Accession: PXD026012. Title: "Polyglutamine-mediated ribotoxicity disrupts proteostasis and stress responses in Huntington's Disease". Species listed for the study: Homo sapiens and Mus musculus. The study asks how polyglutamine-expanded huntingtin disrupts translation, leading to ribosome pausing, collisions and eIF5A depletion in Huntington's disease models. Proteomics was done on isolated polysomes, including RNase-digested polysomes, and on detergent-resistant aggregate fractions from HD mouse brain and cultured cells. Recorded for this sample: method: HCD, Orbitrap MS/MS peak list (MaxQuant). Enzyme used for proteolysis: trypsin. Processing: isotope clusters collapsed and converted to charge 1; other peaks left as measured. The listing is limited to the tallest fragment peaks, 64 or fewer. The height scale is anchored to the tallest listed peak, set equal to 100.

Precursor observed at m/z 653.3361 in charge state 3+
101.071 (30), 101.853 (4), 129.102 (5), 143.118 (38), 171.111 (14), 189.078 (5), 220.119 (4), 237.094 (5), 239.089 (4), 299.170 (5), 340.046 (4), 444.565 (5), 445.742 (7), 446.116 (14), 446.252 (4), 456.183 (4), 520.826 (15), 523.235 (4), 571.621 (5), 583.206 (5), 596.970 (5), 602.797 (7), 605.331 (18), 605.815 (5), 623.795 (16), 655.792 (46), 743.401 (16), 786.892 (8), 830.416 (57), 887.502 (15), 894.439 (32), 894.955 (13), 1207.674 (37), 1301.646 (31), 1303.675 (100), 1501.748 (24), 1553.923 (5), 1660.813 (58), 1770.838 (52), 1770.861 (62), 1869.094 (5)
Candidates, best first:
1) AVQSATQDQSKAPGEQKGK 90%
PTMs: none
Backbone bonds with an ion: 5 of 18
Taxon: Mus musculus
Neutral mass: 1956.986 Da
Peak labels: 101.071 immonium Q, 129.102 y1-H2O, 143.118 a2, 171.111 b2, 299.170 b3, 743.401 y7, 786.892 y15++, 830.416 y16++, 894.439 y17++, 1501.748 y14, 1770.861 y17-NH3